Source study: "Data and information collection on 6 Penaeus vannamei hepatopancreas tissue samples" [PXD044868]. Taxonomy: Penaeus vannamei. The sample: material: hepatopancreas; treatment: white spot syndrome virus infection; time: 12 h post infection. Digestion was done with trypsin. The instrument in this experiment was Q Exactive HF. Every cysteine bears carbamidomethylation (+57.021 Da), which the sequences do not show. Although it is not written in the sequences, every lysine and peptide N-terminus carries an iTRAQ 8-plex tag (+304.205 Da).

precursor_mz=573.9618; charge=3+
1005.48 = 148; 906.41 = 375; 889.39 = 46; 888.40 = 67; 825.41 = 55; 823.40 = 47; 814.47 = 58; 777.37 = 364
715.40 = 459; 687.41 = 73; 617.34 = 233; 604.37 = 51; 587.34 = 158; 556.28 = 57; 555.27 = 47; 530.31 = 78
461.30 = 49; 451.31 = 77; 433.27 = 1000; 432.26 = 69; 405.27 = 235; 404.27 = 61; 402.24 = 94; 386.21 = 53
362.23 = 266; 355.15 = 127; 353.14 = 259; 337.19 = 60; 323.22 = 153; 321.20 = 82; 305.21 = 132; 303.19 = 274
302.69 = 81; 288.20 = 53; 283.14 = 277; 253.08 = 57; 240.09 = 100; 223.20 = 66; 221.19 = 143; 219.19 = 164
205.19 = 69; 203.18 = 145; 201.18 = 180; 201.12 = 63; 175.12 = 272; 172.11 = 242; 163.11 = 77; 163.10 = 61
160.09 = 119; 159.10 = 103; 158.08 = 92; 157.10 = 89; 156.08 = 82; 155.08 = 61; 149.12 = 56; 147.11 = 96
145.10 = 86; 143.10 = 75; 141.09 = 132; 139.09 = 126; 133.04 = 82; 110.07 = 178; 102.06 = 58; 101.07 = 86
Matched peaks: 101.07 (Q immonium), 102.06 (E immonium), 133.04 (C(cam) immonium), 155.08 (internal PG), 175.12 (y1), 283.14 (internal PGQ), 288.20 (y2), 362.23 (b1), 402.24 (y3), 405.27 (a2), 433.27 (b2), 530.31 (y4), 587.34 (b4), 617.34 (y5), 687.41 (a5), 715.40 (b5), 777.37 (y6), 814.47 (b6), 888.40 (y7-H2O), 889.39 (y7-NH3), 906.41 (y7), 1005.48 (y8)
Sequence: GAPGQVECSQNLR
Probability: 99%
Also possible: -
PTMs: only the fixed ones; Molecular formula: C63[13C]7H118N23[15N]O24S; Intensity explained: 51%; Backbone bonds with an ion: 11 of 12; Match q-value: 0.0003; Source protein: Uncharacterized protein (C7M84_009146, A0A3R7M492); Location: 279-291; Organism: Penaeus vannamei; Precursor neutral mass: 1718.864 Da